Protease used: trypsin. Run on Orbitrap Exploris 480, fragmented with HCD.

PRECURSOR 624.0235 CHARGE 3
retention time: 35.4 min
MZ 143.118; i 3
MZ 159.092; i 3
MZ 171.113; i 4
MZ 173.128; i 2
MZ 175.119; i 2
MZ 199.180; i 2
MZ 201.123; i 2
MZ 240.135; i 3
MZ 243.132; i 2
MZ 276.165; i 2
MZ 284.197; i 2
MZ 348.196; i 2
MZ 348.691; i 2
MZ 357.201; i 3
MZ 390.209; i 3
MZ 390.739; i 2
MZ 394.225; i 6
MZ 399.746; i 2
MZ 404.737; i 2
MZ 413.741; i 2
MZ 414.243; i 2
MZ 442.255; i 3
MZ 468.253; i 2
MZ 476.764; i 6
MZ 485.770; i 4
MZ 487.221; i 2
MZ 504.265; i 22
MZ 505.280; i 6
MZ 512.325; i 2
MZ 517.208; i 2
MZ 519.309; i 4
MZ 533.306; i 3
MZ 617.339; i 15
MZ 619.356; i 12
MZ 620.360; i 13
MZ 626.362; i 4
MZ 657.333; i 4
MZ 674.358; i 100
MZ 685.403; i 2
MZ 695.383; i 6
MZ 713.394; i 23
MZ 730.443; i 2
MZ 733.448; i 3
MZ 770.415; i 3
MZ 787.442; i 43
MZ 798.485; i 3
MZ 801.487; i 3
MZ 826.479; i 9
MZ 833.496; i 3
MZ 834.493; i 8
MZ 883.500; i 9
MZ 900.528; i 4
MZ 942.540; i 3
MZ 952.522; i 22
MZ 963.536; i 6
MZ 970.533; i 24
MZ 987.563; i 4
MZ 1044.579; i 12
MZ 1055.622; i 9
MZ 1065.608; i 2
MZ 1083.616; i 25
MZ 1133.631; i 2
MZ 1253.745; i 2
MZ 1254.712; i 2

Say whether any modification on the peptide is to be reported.
No, there is none to report.

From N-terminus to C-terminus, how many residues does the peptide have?
Number of residues: 17.

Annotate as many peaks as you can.
- 175.119: y1 +R
- 276.165: y2 +T
- 390.209: y3 +N
- 617.339: y5 +LN
- 674.358: y6 +G
- 787.442: y7 +I
- 394.225: y7²⁺
- 900.528: y8 +L
- 987.563: y9 +S
- 1044.579: y10 +G
- 512.325: b4
- 626.362: b5 +N
- 713.394: b6 +S
- 357.201: b6²⁺
- 826.479: b7 +I
- 413.741: b7²⁺
- 883.500: b8 +G
- 442.255: b8²⁺
- 970.533: b9 +S
- 485.770: b9²⁺
- 1083.616: b10 +L
- 487.221: y4-NH3
- 657.333: y6-NH3
- 770.415: y7-NH3
- 695.383: b6-H2O
- 348.196: b6-H2O²⁺
- 348.691: b6-NH3²⁺
- 404.737: b7-H2O²⁺
- 952.522: b9-H2O
- 476.764: b9-H2O²⁺
- 1065.608: b10-H2O
- 533.306: b10-H2O²⁺
- 685.403: a6
- 798.485: a7
- 942.540: a9
- 1055.622: a10
- 143.118: int(IG-CO)
- 171.113: int(IG)
- 173.128: int(SI-CO)
- 201.123: int(SI)
- 243.132: int(IE)
- 284.197: int(LIG)
- 414.243: b7²⁺ 13C

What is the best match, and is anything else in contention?
IRIENSIGSLIGLNNTR [near certain]

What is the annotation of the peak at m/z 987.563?
m/z 987.563 corresponds to y9, i.e. the last 9 residues (SLIGLNNTR), charge 1+.

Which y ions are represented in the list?
y1, y2, y3, y5, y6, y7, y8, y9 and y10.